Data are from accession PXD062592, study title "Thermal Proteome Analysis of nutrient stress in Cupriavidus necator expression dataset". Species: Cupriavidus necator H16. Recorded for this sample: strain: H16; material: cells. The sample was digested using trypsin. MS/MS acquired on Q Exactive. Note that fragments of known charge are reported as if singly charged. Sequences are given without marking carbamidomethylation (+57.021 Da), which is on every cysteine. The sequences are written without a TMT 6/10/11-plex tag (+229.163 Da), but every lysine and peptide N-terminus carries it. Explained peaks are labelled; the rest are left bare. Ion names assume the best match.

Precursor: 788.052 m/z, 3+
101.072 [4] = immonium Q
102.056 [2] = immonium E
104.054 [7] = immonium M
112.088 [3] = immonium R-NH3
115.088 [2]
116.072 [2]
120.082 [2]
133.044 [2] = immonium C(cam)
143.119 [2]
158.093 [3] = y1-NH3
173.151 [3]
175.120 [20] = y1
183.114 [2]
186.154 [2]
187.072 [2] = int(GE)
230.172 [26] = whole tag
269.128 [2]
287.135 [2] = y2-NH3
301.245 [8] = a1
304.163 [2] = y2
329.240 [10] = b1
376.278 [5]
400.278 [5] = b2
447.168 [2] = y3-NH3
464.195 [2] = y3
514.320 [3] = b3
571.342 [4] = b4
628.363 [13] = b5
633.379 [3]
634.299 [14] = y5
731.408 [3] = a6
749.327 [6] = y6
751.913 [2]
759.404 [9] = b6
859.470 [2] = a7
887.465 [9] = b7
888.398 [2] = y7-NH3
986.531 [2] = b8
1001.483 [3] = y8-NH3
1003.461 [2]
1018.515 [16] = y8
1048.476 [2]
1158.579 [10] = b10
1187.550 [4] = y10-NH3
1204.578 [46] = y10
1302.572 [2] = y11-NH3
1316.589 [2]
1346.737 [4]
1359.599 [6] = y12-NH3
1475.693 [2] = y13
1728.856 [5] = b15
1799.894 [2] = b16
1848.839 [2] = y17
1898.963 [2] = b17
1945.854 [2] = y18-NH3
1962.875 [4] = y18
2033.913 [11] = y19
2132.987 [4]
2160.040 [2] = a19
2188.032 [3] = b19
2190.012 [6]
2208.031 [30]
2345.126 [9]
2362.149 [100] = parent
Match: VANGGMQVGDGELRDAVCER
Assignment confidence: confident
PTMs: only the fixed ones | Formula: C92[13C]4H161N30[15N]O34S2 | Matched intensity: 82% | Cleavages seen: 16 of 19 | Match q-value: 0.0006 | From protein: BON domain-containing protein (H16_B1103, Q0K280) | Species: Cupriavidus necator | Neutral mass: 2361.134 Da | Order not fixed by the main ion series: G9-D10, G11-E12, L13-R14